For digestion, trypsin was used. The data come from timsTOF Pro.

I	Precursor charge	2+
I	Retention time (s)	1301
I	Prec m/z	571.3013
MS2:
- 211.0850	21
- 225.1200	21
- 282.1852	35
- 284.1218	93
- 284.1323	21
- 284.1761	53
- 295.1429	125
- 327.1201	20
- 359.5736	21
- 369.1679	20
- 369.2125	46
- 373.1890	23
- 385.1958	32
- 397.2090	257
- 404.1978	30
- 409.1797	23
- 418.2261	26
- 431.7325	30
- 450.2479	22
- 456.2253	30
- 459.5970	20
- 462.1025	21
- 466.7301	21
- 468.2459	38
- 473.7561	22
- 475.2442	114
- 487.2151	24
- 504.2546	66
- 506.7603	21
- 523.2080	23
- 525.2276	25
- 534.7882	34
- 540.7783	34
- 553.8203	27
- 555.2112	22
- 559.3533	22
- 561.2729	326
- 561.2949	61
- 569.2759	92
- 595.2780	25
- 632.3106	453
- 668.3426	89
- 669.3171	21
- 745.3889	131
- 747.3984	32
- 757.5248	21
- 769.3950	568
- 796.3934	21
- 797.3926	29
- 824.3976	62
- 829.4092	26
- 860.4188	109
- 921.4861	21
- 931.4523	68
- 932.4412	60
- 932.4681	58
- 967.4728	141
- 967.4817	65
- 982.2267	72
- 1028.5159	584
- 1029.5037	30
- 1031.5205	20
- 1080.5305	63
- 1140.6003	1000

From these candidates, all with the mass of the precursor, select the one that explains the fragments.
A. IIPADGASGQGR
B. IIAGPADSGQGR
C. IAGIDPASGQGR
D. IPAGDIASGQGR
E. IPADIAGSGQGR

E
The b and y ion matches total 4 for A, 3 for B, 3 for C, 6 for D and 10 for E.

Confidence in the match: high
Ion assignments:
y11	1028.5159
y7	632.3106
y6	561.2729
b4	397.2090
y8	745.3889
y9	860.4188
PAD internal	284.1218
y10	931.4523
y5	504.2546
b11	967.4817
a4	369.2125
PADIA internal	468.2459
b3	282.1852